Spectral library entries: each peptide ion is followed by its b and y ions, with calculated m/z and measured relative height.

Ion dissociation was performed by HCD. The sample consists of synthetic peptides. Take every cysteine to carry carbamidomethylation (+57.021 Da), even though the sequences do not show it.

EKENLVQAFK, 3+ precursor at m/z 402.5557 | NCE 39
<peaks>
(147.113, 100) y1
(183.113, 7) y3^2+
(258.145, 16) b2
(294.181, 96) y2
(353.218, 13) y6^2+
(365.218, 42) y3
(387.187, 12) b3
(493.277, 21) y4
(501.230, 15) b4
(592.345, 12) y5
(614.314, 8) b5
</peaks>

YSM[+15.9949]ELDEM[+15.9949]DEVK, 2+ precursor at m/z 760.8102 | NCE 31
<peaks>
(147.113, 27) y1
(246.181, 23) y2
(251.103, 12) b2
(375.224, 7) y3
(398.138, 19) b3
(490.251, 17) y4
(527.181, 19) b4
(635.763, 15) y10^2+
(637.286, 20) y5
(640.265, 4) b5
(679.279, 10) y11^2+
(755.292, 3) b6
(766.329, 33) y6
(881.356, 100) y7
(994.440, 60) y8
(1123.482, 60) y9
(1270.518, 14) y10
(1357.550, 7) y11
</peaks>

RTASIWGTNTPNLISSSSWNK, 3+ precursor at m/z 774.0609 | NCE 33
<peaks>
(147.113, 59) y1
(261.156, 31) y2
(416.225, 13) b4
(529.309, 35) b5
(544.778, 17) b10^2+
(616.817, 21) y11^2+
(621.299, 16) y5
(706.868, 13) b13^2+
(708.331, 17) y6
(715.389, 46) b6
(724.362, 15) y13^2+
(772.410, 30) b7
(795.363, 100) y7
(873.458, 22) b8
(896.437, 21) y16^2+
(908.447, 55) y8
(987.501, 39) b9
(1021.531, 25) y9
(1088.548, 48) b10
(1232.627, 43) y11
</peaks>